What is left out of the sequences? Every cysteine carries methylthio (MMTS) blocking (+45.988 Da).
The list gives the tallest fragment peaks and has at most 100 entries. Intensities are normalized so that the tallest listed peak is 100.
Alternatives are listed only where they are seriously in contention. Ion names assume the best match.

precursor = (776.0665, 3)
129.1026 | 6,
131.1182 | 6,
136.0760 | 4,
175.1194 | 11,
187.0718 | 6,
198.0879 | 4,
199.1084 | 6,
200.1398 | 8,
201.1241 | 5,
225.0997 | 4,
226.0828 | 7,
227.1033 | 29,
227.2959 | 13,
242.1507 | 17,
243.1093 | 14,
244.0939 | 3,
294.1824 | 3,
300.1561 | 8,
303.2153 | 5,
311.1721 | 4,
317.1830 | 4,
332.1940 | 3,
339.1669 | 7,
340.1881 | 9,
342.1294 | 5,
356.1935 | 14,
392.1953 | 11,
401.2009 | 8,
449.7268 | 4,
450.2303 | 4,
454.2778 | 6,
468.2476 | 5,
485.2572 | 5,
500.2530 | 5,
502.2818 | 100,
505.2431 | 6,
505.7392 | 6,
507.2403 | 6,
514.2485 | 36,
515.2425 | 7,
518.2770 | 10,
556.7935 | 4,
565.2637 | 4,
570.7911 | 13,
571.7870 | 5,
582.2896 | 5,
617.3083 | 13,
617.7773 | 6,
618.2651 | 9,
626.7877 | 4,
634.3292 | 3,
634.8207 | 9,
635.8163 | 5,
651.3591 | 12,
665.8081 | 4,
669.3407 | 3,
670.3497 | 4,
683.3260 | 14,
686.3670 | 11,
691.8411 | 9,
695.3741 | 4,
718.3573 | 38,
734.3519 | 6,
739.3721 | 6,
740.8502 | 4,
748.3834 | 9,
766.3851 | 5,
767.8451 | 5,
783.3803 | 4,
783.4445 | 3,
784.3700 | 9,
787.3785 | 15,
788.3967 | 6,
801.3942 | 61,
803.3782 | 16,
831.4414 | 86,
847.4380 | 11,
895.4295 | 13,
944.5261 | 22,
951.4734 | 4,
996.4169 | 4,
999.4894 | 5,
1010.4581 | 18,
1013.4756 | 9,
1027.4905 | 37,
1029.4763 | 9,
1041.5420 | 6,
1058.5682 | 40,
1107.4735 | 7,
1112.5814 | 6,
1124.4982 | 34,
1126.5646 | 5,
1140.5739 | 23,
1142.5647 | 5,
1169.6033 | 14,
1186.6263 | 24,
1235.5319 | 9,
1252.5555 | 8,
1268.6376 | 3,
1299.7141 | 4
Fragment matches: 175.1194 (y1), 502.2818 (y4), 617.3083 (y5), 718.3573 (y6), 831.4414 (y7), 944.5261 (y8), 1058.5682 (y9), 1186.6263 (y10), 1299.7141 (y11), 686.3670 (b6), 801.3942 (b7), 401.2009 (b7++), 449.7268 (b8++), 1027.4905 (b9), 514.2485 (b9++), 1140.5739 (b10), 570.7911 (b10++), 1268.6376 (b11), 634.8207 (b11++), 691.8411 (b12++), 748.3834 (b13++), 485.2572 (y4-NH3), 300.1561 (y5-H2O++), 1041.5420 (y9-NH3), 1169.6033 (y10-NH3), 669.3407 (b6-NH3), 783.3803 (b7-H2O), 784.3700 (b7-NH3), 392.1953 (b7-H2O++), 1010.4581 (b9-NH3), 505.2431 (b9-H2O++), 505.7392 (b9-NH3++), 683.3260 (b12-NH3++), 739.3721 (b13-H2O++), 999.4894 (a9), 1112.5814 (a10), 199.1084 (int(PE-CO)), 227.1033 (int(PE)), 242.1507 (int(IQ)), 243.1093 (int(QN)), 244.0939 (int(QD)), 340.1881 (int(PEI)), 342.1294 (int(DPE)), 356.1935 (int(IQN)), 468.2476 (int(PEIQ)), 582.2896 (int(PEIQN)), 695.3741 (int(PEIQNI)), 450.2303 (b8++ isotope)
Top candidate: QAK(me3)GMQDPEIQNILTDPVMR (prob. 55%)

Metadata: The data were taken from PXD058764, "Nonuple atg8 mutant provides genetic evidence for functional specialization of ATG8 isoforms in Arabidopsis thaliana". The material is from Arabidopsis thaliana. Sample details: strain: Col-0; material: seedlings, 7-day-old; extract: streptavidin pull-down of biotinylated proteins, on-bead trypsin digest. Digest: trypsin. Note that the data were acquired on Orbitrap Exploris 480 with HCD fragmentation.